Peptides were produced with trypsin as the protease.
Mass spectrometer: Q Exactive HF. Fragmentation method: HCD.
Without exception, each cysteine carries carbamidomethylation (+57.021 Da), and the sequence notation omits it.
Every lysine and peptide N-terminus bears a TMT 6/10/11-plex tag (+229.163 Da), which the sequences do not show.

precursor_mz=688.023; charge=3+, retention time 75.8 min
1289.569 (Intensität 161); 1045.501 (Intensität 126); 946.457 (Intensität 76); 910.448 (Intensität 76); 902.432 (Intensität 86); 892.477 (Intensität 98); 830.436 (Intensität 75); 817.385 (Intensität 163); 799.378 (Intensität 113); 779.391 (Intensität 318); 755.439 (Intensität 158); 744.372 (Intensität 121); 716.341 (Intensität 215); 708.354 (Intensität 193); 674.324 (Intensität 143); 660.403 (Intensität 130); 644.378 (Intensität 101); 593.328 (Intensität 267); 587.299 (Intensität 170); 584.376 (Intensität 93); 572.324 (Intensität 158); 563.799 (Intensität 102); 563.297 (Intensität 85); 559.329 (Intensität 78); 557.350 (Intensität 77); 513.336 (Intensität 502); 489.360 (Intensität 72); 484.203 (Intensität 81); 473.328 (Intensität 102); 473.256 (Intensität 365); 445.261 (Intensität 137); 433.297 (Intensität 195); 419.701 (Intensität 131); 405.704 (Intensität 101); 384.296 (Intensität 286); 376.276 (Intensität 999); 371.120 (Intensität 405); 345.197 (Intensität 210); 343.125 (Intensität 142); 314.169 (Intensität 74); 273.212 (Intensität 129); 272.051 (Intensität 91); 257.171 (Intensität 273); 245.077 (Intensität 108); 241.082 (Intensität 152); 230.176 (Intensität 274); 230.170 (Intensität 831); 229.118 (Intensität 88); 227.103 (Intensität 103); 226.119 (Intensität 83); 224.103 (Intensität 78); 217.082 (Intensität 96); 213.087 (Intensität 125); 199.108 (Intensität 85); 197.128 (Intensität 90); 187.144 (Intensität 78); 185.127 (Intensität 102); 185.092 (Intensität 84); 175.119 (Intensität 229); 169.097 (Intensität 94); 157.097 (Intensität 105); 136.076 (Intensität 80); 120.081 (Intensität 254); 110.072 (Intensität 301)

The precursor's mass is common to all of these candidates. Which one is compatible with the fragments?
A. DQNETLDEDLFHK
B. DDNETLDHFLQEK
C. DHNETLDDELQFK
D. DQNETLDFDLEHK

Pick A, DQNETLDEDLFHK.

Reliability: secure
Explained peaks:
- 376.276: y1
- 230.170: tag ion
- 513.336: y2
- 473.256: b2
- 110.072: imm. H
- 257.171: y2 2+
- 120.081: imm. F
- 716.341: b4
- 345.197: b1
- 587.299: b3
- 817.385: b5
- 1289.569: b9
- 445.261: a2
- 660.403: y3
- 1045.501: b7
- 799.378: b5-H2O